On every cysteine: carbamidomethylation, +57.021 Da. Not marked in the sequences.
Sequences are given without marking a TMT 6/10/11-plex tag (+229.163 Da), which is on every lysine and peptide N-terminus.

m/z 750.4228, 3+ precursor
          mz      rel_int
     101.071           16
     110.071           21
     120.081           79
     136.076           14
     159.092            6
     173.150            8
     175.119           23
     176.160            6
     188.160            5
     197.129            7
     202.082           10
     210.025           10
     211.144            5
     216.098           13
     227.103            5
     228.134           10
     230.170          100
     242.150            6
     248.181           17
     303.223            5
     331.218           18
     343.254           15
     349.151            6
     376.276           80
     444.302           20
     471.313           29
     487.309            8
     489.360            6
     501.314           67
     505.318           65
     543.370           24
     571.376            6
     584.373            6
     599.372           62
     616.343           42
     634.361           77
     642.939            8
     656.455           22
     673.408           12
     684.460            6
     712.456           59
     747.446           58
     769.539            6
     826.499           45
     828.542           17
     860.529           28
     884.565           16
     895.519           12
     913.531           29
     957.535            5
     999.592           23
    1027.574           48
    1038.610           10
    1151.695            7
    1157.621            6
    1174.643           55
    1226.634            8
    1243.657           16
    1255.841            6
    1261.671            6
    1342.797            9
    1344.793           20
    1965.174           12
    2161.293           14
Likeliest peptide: IQQLNSNFSQLLEEK (99%)
Chemical formula: C94[13C]8H167N23[15N]2O31
Monoisotopic mass: 2248.2469 Da
Error: -0.1 ppm
Bonds covered: 14 of 14
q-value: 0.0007
Observed mass: 2248.247 Da
Order not fixed by the main ion series: none
Peak labels:
y1 +K 376.276
y2 +E 505.318
y3 +E 634.361
y4 +L 747.446
y5 +L 860.529
b1 +I 343.254
b2 +Q 471.313
b3 +Q 599.372
b4 +L 712.456
b5 +N 826.499
b6 +S 913.531
b7 +N 1027.574
b8 +F 1174.643
b9 +S 1261.671
y2-H2O 487.309
b6-H2O 895.519
b8-NH3 1157.621
b9-H2O 1243.657
a3 571.376
a4 684.460
internal NS 202.082
internal SQ 216.098
internal LN 228.134
internal QL 242.150
internal SNF 349.151
imm. Q 101.071
imm. F 120.081
cleaved tag 230.170

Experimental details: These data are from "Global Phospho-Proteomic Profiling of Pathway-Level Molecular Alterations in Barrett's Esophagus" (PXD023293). The biological source of the sample is Homo sapiens. Experimental condition: material: esophageal biopsy; multiplexed: Barrett's esophagus, paired adjacent normal and non-Barrett's control biopsies. Enzymatic digestion was performed using trypsin. Instrument of acquisition: Q Exactive HF-X. The software merged each recognised isotope cluster into one peak at charge 1.